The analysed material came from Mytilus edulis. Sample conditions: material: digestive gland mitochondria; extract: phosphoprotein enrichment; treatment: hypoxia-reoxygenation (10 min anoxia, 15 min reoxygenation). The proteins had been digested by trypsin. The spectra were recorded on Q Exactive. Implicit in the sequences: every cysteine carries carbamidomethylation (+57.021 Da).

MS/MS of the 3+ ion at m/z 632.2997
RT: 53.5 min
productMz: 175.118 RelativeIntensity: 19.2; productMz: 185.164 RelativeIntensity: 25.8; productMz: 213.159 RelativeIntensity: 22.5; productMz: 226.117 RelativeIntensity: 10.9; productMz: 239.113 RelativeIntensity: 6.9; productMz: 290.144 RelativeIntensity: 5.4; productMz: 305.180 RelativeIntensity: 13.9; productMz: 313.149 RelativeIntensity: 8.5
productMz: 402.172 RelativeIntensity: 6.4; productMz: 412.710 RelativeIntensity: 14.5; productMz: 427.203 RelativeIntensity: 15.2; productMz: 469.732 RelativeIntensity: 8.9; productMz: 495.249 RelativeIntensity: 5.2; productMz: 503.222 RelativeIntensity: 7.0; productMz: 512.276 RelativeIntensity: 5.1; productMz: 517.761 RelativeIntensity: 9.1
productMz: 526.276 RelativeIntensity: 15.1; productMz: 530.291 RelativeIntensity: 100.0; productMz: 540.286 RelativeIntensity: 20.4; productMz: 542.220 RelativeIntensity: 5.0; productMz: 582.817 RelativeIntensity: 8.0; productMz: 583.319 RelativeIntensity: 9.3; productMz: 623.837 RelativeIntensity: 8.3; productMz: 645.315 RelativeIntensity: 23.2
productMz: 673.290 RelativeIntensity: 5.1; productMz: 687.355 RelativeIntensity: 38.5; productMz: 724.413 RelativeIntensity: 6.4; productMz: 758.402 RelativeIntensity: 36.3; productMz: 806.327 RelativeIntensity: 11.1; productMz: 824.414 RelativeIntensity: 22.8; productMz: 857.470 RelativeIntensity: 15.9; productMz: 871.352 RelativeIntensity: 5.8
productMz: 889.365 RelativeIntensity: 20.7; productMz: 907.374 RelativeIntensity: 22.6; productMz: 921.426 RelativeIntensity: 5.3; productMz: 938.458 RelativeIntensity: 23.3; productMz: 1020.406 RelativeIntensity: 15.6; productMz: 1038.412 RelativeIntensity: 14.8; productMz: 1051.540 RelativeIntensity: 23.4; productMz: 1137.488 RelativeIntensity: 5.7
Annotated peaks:
y3: 305.180
y5: 530.291
y6: 645.315
y7: 758.402
y8: 857.470
b3: 402.172
b4: 503.222
b7: 806.327
b8: 907.374
b9: 1038.412
b10: 1137.488
y5-H2O: 512.276
b6-H2O: 673.290
b8-H2O: 889.365
b9-H2O: 1020.406
internal PQ: 226.117
internal TH: 239.113
internal PQS: 313.149
Putative peptide: YTHTSTDTMVIDPQSAK [99%]
Elemental formula: C80H127N21O30S | Explained intensity: 51% | Backbone bonds with an ion: 9 of 16 | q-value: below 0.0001 | Precursor neutral mass: 1893.877 Da
Likely co-fragmented peptide: VLLNHFIHDR, charge 2, m/z 632.35; its peaks: y1 175.118, b2 213.159, y2 290.144, y3 427.203, y4 540.286, y5 687.355, b6 724.413, y6 824.414, y7 938.458, y8 1051.540